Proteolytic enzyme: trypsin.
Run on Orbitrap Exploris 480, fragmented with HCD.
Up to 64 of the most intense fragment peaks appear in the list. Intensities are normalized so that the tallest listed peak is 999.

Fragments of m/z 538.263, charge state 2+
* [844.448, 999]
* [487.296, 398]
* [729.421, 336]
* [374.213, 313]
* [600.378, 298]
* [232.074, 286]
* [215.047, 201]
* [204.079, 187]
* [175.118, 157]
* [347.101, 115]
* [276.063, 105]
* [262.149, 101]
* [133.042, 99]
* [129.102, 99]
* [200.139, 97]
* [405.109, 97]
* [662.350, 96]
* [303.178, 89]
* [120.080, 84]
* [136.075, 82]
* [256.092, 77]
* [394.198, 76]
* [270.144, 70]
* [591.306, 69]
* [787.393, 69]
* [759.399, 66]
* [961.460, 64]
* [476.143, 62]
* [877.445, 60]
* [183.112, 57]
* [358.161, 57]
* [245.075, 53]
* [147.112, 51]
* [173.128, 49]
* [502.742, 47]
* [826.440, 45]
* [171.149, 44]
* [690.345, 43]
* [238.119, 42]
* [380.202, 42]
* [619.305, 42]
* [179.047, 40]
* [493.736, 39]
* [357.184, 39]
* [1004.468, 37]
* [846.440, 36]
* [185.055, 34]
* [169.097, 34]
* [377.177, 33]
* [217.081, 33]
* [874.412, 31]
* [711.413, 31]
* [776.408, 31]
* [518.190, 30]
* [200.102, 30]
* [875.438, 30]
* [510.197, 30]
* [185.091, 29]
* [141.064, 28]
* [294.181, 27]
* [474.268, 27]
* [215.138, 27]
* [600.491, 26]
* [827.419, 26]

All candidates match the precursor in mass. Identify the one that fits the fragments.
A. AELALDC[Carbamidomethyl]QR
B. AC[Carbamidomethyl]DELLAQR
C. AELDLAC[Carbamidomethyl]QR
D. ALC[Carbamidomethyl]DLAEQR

Select B (AC[Carbamidomethyl]DELLAQR). How many b and y ions does each candidate match? 5 for A, 11 for B, 5 for C and 4 for D.

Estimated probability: 0.99
Marked peaks:
175.118  y(1)
303.178  y(2)
374.213  y(3)
487.296  y(4)
600.378  y(5)
729.421  y(6)
844.448  y(7)
502.742  y(8)^2
232.074  b(2)
347.101  b(3)
476.143  b(4)
357.184  y(3)-NH3
711.413  y(6)-H2O
826.440  y(7)-H2O
827.419  y(7)-NH3
493.736  y(8)-H2O^2
204.079  a(2)
200.102  internal-AQ
217.081  internal-DE-CO
245.075  internal-DE
276.063  internal-C[Carbamidomethyl]D
358.161  internal-DEL
405.109  internal-C[Carbamidomethyl]DE
518.190  internal-C[Carbamidomethyl]DEL
133.042  Imm-C(cam)